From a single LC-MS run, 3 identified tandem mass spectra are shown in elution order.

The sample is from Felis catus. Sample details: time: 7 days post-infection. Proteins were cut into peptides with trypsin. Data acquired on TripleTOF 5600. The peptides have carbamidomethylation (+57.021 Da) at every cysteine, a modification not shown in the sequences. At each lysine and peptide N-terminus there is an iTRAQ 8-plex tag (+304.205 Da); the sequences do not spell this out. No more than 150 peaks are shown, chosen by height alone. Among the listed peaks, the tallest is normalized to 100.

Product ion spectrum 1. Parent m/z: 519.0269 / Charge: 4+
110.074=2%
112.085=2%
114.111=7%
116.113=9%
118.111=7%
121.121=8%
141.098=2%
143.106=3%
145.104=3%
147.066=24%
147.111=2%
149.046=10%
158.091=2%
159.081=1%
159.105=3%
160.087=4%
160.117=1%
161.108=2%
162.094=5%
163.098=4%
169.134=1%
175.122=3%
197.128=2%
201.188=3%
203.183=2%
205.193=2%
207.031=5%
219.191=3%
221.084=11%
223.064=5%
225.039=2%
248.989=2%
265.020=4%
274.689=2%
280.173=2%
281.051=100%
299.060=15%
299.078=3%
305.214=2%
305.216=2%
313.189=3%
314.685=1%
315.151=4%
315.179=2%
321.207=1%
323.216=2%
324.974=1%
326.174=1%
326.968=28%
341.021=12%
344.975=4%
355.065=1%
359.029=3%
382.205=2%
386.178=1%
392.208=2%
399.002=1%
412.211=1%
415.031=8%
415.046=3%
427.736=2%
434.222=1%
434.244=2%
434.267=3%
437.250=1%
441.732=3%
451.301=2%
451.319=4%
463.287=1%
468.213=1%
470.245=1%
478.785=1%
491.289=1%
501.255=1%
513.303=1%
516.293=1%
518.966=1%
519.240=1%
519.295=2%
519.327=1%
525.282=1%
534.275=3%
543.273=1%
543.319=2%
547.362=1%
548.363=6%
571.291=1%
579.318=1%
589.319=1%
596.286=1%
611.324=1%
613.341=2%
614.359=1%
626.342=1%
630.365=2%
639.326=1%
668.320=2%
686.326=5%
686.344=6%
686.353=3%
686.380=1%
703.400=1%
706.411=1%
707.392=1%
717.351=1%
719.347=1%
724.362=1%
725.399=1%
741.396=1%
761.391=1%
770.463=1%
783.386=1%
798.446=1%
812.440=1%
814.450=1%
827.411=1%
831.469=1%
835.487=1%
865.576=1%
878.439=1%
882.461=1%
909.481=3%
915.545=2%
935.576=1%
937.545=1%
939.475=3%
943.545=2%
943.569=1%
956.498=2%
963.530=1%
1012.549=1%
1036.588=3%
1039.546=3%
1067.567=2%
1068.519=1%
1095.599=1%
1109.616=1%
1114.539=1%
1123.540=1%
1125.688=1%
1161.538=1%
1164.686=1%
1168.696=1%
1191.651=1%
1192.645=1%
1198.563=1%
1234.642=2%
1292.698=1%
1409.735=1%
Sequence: EHDPVGQMVNNPK
Confidence: 90%
Lower-ranked matches: none found
Fragment annotation: tag reporter at 116.113; tag reporter at 121.121; tag reporter at 114.111; tag reporter at 118.111; b3 at 686.344; y2 at 548.363; y1 at 451.319; b5(2+) at 441.732; b7(2+) at 534.275; b6 at 939.475; whole tag at 305.214; y2(2+) at 274.689; b3-H2O at 668.320; a2 at 543.319; b6(2+) at 470.245; b5 at 882.461; b8 at 1198.563; b4 at 783.386; y8 at 1191.651

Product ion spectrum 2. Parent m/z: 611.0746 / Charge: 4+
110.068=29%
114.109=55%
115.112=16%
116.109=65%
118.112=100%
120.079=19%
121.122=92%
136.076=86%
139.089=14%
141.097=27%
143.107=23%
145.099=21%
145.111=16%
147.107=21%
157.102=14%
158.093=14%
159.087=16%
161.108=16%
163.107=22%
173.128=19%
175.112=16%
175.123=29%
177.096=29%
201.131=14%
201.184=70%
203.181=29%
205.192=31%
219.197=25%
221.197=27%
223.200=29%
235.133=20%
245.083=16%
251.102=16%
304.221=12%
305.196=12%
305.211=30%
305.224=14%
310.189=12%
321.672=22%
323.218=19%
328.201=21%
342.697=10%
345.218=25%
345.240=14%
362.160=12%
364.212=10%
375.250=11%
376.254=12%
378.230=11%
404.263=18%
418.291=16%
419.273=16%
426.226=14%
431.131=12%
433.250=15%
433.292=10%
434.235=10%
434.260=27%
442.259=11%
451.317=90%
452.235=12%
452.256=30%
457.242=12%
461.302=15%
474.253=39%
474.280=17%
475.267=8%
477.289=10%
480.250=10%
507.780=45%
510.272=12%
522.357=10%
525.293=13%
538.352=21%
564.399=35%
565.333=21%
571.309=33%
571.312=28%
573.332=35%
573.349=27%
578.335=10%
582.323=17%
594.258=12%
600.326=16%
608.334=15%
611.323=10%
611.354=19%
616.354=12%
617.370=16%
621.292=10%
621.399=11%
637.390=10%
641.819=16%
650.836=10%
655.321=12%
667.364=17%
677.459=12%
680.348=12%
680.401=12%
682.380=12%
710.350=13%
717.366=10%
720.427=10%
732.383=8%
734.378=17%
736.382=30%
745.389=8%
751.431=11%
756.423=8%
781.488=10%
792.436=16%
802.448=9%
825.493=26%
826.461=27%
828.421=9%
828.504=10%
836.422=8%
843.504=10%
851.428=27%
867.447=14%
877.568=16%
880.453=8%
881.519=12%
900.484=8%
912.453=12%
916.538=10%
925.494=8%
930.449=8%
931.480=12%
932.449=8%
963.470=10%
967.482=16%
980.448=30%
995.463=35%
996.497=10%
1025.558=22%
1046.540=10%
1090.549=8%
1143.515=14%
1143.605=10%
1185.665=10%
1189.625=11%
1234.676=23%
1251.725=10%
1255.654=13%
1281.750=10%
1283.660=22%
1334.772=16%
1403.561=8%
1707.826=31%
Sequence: M[Oxidation]LDAEDIVNTARPDEK
Confidence: 90%
Lower-ranked matches: none found
Fragment annotation: tag reporter at 118.112; tag reporter at 121.122; y1 at 451.317; tag reporter at 116.109; tag reporter at 114.109; b6 at 995.463; b1 at 452.256; whole tag at 305.211; y8 at 1234.676; b2 at 565.333; y9(2+) at 667.364; y4 at 792.436; tag reporter at 115.112; b14(2+) at 931.480; b3 at 680.348; b8-H2O at 1189.625; b7-H2O at 1090.549; b5 at 880.453; y14-NH3(2+) at 930.449

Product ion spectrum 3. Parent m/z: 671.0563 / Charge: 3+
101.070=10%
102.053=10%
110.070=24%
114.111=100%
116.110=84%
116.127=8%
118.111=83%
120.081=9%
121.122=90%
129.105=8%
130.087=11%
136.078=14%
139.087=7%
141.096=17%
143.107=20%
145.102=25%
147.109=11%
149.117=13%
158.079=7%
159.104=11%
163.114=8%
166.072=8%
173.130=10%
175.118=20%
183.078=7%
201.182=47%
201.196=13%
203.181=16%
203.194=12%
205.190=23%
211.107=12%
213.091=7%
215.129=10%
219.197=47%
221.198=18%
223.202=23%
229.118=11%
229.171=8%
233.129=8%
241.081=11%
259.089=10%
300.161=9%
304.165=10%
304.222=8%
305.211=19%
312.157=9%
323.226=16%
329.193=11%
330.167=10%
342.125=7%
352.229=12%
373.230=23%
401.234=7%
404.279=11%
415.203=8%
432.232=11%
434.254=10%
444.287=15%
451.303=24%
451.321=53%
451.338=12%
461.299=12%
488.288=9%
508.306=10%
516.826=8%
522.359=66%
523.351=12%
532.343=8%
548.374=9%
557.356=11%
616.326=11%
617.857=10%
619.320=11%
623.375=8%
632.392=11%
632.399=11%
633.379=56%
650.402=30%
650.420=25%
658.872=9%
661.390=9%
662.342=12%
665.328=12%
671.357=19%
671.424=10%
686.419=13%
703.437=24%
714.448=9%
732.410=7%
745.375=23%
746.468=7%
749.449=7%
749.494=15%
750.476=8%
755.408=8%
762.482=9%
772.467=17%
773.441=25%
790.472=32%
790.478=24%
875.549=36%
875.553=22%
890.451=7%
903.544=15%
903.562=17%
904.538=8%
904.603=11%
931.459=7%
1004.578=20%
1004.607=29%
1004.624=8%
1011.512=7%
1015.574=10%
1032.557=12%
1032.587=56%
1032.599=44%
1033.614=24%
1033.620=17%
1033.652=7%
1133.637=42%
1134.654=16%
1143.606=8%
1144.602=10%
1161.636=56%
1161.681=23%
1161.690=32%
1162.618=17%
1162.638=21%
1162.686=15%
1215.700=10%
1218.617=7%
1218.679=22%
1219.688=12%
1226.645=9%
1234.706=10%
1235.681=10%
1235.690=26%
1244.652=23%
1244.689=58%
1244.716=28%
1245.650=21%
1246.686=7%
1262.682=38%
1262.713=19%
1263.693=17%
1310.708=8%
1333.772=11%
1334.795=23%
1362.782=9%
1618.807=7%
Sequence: RLESLEETVQAK
Confidence: 99%
Lower-ranked matches: none found
Fragment annotation: tag reporter at 114.111; tag reporter at 121.122; tag reporter at 116.110; tag reporter at 118.111; y2 at 522.359; b8-H2O at 1244.689; b7 at 1161.636; y3-NH3 at 633.379; y1 at 451.321; b6 at 1032.599; b8 at 1262.682; b4 at 790.472; a6 at 1004.607; y3 at 650.420; b4-NH3 at 773.441; b3 at 703.437; b8 isotope at 1263.693; b4-H2O at 772.467; b5 at 903.562; y4 at 749.494; b3-NH3 at 686.419; b3(2+) at 352.229; b6-NH3 at 1015.574; a8 at 1234.706; internal LES at 330.167; b7-NH3 at 1144.602; a4 at 762.482; internal LES-H2O at 312.157